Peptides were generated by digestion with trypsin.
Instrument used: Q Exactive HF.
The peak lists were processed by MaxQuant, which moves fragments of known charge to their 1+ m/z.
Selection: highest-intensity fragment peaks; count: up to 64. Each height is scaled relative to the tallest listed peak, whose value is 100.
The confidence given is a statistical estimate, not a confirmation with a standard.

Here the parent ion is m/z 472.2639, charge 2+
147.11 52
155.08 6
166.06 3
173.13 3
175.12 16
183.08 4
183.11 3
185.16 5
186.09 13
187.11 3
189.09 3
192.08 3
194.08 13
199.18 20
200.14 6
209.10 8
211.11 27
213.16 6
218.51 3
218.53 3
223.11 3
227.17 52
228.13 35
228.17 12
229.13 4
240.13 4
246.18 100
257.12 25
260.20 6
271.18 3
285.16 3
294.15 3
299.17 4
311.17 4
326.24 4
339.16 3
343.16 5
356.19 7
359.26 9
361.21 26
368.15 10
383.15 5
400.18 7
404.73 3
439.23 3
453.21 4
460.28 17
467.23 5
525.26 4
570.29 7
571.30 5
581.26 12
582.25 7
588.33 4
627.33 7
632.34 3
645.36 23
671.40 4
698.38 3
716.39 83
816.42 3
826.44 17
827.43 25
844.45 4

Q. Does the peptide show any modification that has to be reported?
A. The answer is no.

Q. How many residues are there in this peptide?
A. 9 residues long.

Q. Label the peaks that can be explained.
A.
* 147.11 = y1 +K
* 246.18 = y2 +V
* 361.21 = y3 +D
* 460.28 = y4 +V
* 645.36 = y6 +GQ
* 716.39 = y7 +A
* 844.45 = y8 +Q
* 228.13 = b2 +VQ
* 299.17 = b3 +A
* 356.19 = b4 +G
* 228.17 = y2-H2O
* 571.30 = y5-NH3
* 698.38 = y7-H2O
* 826.44 = y8-H2O
* 827.43 = y8-NH3
* 211.11 = b2-NH3
* 339.16 = b4-NH3
* 467.23 = b5-NH3
* 200.14 = a2
* 271.18 = a3
* 186.09 = internal GQ
* 257.12 = internal QAG
* 285.16 = internal GQV
* 343.16 = internal QVD
* 400.18 = internal GQVD

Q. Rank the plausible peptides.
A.
1. VQAGQVDVK [99%]

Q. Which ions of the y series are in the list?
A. y1, y2, y3, y4, y6, y7 and y8.

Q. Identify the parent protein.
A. Protein AHNAK2 (AHNAK2, Q8IVF2), residues 892 to 900.

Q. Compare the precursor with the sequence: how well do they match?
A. The calculated m/z is 472.2640, so the error is -0.2 ppm.

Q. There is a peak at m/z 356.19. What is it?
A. That peak, m/z 356.19, is b4: the first 4 residues (VQAG), charge 1+.